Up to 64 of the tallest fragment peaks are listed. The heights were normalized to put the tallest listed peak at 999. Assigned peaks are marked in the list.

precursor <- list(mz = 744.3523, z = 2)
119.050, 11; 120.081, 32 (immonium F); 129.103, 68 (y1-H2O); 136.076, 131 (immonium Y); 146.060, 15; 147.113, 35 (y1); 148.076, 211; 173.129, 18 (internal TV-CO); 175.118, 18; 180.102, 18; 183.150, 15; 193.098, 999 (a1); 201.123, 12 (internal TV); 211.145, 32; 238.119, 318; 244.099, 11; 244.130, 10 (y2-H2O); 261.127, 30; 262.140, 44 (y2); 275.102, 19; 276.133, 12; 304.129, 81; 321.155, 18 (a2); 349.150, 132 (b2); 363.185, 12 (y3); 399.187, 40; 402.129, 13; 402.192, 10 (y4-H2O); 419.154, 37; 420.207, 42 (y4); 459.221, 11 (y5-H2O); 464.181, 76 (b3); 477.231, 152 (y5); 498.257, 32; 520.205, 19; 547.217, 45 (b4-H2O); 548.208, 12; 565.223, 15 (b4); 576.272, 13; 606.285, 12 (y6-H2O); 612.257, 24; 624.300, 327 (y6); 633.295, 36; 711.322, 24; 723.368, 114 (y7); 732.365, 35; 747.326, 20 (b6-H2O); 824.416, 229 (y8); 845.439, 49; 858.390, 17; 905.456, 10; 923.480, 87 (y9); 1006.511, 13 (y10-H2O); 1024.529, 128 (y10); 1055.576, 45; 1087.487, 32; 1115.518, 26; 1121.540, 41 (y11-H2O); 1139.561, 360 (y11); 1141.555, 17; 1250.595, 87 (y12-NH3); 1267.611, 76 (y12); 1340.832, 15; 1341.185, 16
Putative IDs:
  [+57.0215]-YQDTVTVFGGTDK, probability 70%
Neutral mass: 1486.690 Da

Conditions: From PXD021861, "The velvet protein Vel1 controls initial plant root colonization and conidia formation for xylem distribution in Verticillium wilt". The sample under study is from Verticillium dahliae JR2. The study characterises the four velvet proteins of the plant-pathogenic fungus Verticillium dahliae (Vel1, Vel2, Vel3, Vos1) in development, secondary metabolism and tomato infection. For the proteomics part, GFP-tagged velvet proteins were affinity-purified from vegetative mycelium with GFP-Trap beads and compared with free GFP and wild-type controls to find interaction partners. Recorded for this sample: strain: JR2; material: mycelium; medium: potato dextrose medium; time: 72 h growth; extract: GFP-Trap affinity pull-down. Protein digestion was performed with trypsin. Mass spectrometer used: Q Exactive HF. These are deconvoluted peaks, so an ion of higher charge, the precursor included, can appear at its 1+ m/z.